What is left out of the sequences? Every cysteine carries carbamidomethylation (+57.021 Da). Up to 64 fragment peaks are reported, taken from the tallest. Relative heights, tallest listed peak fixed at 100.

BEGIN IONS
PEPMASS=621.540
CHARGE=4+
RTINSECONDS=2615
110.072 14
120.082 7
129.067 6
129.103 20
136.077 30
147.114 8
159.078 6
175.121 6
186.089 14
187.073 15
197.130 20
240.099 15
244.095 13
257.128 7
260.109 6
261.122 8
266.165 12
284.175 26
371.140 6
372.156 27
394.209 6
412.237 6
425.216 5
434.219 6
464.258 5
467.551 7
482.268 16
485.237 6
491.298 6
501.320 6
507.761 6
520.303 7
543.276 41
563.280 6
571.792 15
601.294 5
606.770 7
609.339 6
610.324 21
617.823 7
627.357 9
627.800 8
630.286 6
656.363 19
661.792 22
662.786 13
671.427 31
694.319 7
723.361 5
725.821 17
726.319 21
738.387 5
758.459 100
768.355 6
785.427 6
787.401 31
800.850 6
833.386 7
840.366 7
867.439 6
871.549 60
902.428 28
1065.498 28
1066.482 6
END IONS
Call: QLKEQQEMQQM(+15.99)YDMIMQHK (confidence 0.85) or QLKEQQEM(+15.99)QQMYDMIMQHK (confidence 0.10)
The doubt is over which residue is modified.
PTMs: oxidation on M11
Bond coverage: 10 of 18
Protein: SURP and G-patch domain-containing protein 1 (SUGP1, Q8IWZ8)
Position in protein: 444-462
Taxon: Homo sapiens
Order not fixed by the main ion series: Q1-Q5, Q6-Q10
Fragment assignments for the first candidate: {"y1": 147.114, "y2": 284.175, "y3": 412.237, "y4": 543.276, "y5": 656.363, "y6": 787.401, "y6^2": 394.209, "y7": 902.428, "y8": 1065.498, "y9^2": 606.770, "b5": 627.357, "y1-18": 129.103, "y2-18": 266.165, "y10-18^2": 661.792, "y11-18^2": 725.821, "y11-17^2": 726.319, "b4-17": 482.268, "b5-18": 609.339, "b5-17": 610.324, "b6-17": 738.387, "b7-17": 867.439, "b7-17^2": 434.219, "b9-18^2": 563.280, "b10-17^2": 627.800, "b13-17^2": 840.366, "internal-QQ": 257.128, "internal-MQ": 260.109, "imm(H)": 110.072, "imm(Y)": 136.077}

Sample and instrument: The material is from Homo sapiens. The protease used was trypsin. MS2 fragmentation method: HCD.